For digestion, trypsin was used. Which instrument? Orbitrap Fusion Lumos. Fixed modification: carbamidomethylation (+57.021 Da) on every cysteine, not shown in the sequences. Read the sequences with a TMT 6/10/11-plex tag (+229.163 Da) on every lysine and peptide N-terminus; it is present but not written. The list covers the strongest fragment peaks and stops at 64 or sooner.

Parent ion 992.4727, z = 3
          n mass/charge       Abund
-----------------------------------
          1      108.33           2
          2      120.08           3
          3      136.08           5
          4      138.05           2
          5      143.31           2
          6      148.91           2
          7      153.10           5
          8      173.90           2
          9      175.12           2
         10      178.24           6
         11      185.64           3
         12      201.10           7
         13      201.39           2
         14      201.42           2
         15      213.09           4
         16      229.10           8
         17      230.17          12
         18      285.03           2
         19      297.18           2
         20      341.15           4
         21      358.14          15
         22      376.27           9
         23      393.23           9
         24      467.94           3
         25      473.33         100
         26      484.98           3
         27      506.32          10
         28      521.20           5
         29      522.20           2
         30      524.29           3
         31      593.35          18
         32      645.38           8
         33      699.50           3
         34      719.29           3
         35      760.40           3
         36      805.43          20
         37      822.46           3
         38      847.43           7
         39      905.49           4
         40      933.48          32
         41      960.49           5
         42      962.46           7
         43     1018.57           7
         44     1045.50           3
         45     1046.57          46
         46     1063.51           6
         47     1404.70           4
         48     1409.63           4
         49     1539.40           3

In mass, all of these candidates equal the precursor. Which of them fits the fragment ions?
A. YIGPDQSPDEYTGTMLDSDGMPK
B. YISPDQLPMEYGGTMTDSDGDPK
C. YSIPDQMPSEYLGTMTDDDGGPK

Result: B, YISPDQLPMEYGGTMTDSDGDPK. How many b and y ions match? 4 for A, 14 for B and 6 for C.

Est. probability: 99%
Peak assignments: 376.27 -> y1; 473.33 -> y2; 645.38 -> y4; 760.40 -> y5; 847.43 -> y6; 962.46 -> y7; 1063.51 -> y8; 1409.63 -> y12; 393.23 -> b1; 506.32 -> b2; 593.35 -> b3; 805.43 -> b5; 933.48 -> b6; 1046.57 -> b7; 1045.50 -> y8-H2O; 905.49 -> a6; 1018.57 -> a7; 201.10 -> int. PM-CO; 213.09 -> int. PD; 229.10 -> int. PM; 341.15 -> int. PDQ; 358.14 -> int. PME; 521.20 -> int. PMEY; 136.08 -> immonium Y; 230.17 -> whole tag